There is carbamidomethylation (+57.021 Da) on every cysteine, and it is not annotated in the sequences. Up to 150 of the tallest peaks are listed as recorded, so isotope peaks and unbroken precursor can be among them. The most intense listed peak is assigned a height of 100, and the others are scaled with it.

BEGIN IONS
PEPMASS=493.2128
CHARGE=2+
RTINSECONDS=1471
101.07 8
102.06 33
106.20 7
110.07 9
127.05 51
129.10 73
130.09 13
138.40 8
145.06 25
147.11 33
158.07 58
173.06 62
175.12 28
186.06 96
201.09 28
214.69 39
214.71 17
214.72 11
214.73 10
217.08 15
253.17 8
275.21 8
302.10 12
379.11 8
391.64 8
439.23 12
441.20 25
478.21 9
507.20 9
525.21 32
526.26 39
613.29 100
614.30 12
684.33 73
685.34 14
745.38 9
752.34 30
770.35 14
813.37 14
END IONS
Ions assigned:
| m/z | ion |
|---|---|
| 613.29 | y5 |
| 684.33 | y6 |
| 173.06 | b2 |
| 526.26 | y4 |
| 102.06 | imm E |
| 175.12 | y1 |
| 145.06 | a2 |
| 685.34 | y6 13C |
| 813.37 | y7 |
| 439.23 | y3 |
| 302.10 | b3 |
| 614.30 | y5 13C |
Peptide: GDEASSYTR (confidence 99%)
Modifications: none
Error: -3.9 ppm
Backbone bonds with an ion: 6 of 8
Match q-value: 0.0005
From protein: Zinc finger CCCH domain-containing protein 11A (Zc3h11a, Q6NZF1)
Taxon: Mus musculus
Residues whose order the peaks leave open: G1-D2, Y7-T8

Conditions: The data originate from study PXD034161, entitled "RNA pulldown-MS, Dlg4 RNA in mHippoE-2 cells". The sample under study is from Mus musculus. The sample: strain: mHippoE-2; material: hippocampal cell line lysate; extract: RNA pulldown, streptavidin-agarose, biotin elution. The digesting enzyme was trypsin. The mass spectrometer used for acquisition was Q Exactive HF.